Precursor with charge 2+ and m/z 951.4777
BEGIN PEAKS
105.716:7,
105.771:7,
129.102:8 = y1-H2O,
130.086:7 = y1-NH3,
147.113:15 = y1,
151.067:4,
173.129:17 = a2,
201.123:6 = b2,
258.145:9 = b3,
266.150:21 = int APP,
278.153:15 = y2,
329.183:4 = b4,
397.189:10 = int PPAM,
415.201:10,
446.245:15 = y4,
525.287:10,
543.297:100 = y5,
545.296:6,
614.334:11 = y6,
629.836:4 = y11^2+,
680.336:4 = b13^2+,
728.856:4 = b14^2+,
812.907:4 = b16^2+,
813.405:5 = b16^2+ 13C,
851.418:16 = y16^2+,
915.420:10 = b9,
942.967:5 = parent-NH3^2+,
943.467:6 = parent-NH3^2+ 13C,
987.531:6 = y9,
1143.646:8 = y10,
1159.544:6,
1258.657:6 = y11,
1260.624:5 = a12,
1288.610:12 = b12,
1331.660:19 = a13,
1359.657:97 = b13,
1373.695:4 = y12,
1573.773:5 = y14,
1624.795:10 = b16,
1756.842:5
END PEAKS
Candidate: SIGAAEDDRPYLAPPAMK
Posterior probability: 0.99
Chemical formula: C83H132N22O27S; Calculated mass: 1900.9353 Da; Error: +2.9 ppm; Protein: SH3 and multiple ankyrin repeat domains protein 1 (Shank1, D3YZU1); Position in protein: 898-915; Measured neutral mass: 1900.941 Da

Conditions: Source species: Mus musculus. Sample details: strain: C57BL/10J; extract: SDS lysate, MED FASP LysC and trypsin digest. For digestion, trypsin was used. The instrument was Q Exactive HF, and the fragmentation method was HCD.